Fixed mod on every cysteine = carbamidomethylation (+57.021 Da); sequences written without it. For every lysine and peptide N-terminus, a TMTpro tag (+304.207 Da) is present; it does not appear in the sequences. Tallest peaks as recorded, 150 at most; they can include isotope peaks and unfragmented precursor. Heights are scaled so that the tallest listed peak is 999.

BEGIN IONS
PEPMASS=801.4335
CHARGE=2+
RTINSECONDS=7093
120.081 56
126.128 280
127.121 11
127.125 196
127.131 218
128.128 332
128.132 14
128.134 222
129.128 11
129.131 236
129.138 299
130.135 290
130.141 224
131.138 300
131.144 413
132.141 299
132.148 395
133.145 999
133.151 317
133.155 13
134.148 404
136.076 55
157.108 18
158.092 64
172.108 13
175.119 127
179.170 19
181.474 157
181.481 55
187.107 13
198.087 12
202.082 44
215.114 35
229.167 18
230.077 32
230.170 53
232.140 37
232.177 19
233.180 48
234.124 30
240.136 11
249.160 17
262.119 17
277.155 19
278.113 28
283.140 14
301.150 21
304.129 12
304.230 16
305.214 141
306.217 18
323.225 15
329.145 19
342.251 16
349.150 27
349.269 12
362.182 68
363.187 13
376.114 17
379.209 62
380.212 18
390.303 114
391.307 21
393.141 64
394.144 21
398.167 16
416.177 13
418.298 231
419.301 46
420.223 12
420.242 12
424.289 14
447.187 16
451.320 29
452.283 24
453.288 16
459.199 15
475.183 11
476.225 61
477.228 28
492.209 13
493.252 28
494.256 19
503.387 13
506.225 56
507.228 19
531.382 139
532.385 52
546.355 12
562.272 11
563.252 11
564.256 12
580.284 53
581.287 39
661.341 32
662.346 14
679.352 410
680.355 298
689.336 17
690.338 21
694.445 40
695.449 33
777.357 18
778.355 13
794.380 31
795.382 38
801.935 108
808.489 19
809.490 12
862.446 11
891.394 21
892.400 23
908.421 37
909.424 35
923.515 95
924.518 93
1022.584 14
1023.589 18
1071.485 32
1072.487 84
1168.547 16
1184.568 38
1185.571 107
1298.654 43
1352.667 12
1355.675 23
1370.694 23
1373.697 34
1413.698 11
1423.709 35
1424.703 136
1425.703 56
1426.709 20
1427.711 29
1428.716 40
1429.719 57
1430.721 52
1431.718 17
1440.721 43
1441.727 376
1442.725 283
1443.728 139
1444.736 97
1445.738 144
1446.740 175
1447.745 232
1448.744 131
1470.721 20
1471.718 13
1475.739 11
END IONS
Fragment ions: 175.119 y1 +R, 232.140 y2 +G, 379.209 y3 +F, 493.252 y4 +N, 580.284 y5 +S, 679.352 y6 +V, 794.380 y7 +N[Deamidated], 908.421 y8 +N, 1071.485 y9 +Y, 1184.568 y10 +L, 418.298 b1 +L, 531.382 b2 +L, 694.445 b3 +Y, 808.489 b4 +N, 923.515 b5 +N[Deamidated], 1022.584 b6 +V, 157.108 y1-18, 158.092 y1-17, 215.114 y2-17, 362.182 y3-17, 476.225 y4-17, 562.272 y5-18, 563.252 y5-17, 661.341 y6-18, 777.357 y7-17, 891.394 y8-17, 390.303 a1, 503.387 a2, 283.140 VSN-18 internal, 301.150 VSN internal, 329.145 NN[Deamidated]V internal, 349.150 SNF internal, 393.141 YNN[Deamidated] internal, 416.177 NN[Deamidated]VS internal, 492.209 YNN[Deamidated]V internal, 506.225 LYNN[Deamidated] internal, 120.081 Imm-F, 136.076 Imm-Y, 305.214 cleaved tag, 126.128 reporter ion, 127.121 reporter ion, 127.125 reporter ion, 127.131 reporter ion, 128.128 reporter ion, 128.132 reporter ion, 128.134 reporter ion, 129.128 reporter ion, 129.131 reporter ion, 129.138 reporter ion, 130.135 reporter ion, 130.141 reporter ion, 131.138 reporter ion, 131.144 reporter ion, 132.141 reporter ion, 132.148 reporter ion, 133.145 reporter ion, 133.151 reporter ion, 133.155 reporter ion, 134.148 reporter ion, 306.217 cleaved tag 13C, 363.187 y3-17 13C, 380.212 y3 13C, 391.307 a1 13C, 394.144 YNN[Deamidated] internal 13C, 419.301 b1 13C, 477.228 y4-17 13C, 494.256 y4 13C, 507.228 LYNN[Deamidated] internal 13C, 532.385 b2 13C, 581.287 y5 13C, 662.346 y6-18 13C, 680.355 y6 13C, 695.449 b3 13C, 778.355 y7-17 13C, 809.490 b4 13C, 892.400 y8-17 13C, 909.424 y8 13C, 924.518 b5 13C, 1023.589 b6 13C
First choice: LLYNN[Deamidated]VSNFGR (firm)
Modified residues: deamidation on N5
Chemical formula: C66[13C]7H113N17[15N]2O21
Calculated mass: 1600.8534 Da
Bonds covered: 10 of 10
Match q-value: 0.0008
Order not shown by the fragments: none

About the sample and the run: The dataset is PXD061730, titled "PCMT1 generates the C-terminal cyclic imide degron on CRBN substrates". Species in the dataset: Homo sapiens and Mus musculus. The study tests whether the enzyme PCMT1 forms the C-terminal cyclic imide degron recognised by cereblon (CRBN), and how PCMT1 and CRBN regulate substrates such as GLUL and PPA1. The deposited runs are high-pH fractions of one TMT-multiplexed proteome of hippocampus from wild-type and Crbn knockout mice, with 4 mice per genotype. Sample conditions: run type: fraction series; material: hippocampus; tmt channels: wild type and Crbn knockout mice (4 each); fraction: 10. Digested with trypsin. Tandem mass spectra were obtained on Orbitrap Eclipse by means of HCD fragmentation.